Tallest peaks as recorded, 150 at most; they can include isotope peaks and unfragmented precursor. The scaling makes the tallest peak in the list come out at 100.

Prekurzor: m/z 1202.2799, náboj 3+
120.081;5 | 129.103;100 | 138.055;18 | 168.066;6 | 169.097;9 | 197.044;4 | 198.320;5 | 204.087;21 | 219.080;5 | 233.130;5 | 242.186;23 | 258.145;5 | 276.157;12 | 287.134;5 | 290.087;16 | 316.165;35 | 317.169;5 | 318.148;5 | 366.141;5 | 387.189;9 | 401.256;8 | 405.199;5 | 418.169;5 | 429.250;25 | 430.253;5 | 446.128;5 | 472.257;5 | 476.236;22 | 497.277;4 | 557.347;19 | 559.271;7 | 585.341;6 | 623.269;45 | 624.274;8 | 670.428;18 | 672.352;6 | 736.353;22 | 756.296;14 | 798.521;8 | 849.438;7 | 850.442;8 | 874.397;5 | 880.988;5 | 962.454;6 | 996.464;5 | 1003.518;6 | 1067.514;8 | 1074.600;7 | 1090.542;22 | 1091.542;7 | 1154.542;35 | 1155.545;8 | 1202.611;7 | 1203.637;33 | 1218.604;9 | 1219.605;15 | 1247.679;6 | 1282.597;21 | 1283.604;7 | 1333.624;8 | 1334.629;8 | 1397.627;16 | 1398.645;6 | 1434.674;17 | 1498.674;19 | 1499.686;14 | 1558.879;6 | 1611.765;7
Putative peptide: LKPAFIKPYGTVTAANSSFLTDGASAM[+15.9949]LIM[+15.9949]AEEK
Confidence in the match: 99%
Close rivals: none close
Monoisotopic mass: 3603.8205 Da
Error: -0.7 ppm
Bond coverage: 18 of 33
Measured neutral mass: 3603.818 Da
Residues the ladder does not order: L1-K2, P3-F5, P8-A15, N16-F19, G23-A24, E33-K34
Peak annotations: 120.081 [imm(F)], 129.103 [y1-H2O], 169.097 [PA internal], 219.080 [AM[+15.9949] internal], 242.186 [b2], 258.145 [y2-H2O], 276.157 [y2], 287.134 [GASA internal], 316.165 [PAF internal], 317.169 [PAF internal iso1], 387.189 [y3-H2O], 405.199 [y3], 429.250 [PAFI internal], 430.253 [PAFI internal iso1], 476.236 [y4], 557.347 [b5], 559.271 [y5-CH4SO], 623.269 [y5], 624.274 [y5 iso1], 670.428 [b6], 672.352 [y6-CH4SO], 736.353 [y6], 798.521 [b7], 849.438 [y7], 850.442 [y7 iso1], 996.464 [y8], 1003.518 [y9-CH4SO], 1067.514 [y9], 1090.542 [y10-CH4SO], 1091.542 [y10-CH4SO iso1], 1154.542 [y10], 1155.545 [y10 iso1], 1218.604 [y12-CH4SO], 1282.597 [y12], 1283.604 [y12 iso1], 1333.624 [y13-CH4SO], 1334.629 [y13-CH4SO iso1], 1397.627 [y13], 1434.674 [y14-CH4SO], 1498.674 [y14], 1499.686 [y14 iso1], 1558.879 [b15], 1611.765 [y15]

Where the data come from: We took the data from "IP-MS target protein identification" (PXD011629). The sample: material: SDS-PAGE gel band of immunoprecipitate; treatment: immunoprecipitation with monoclonal antibody; extract: antibody pull-down, in-gel digest. The digestion used trypsin. Note that fragmentation was by HCD.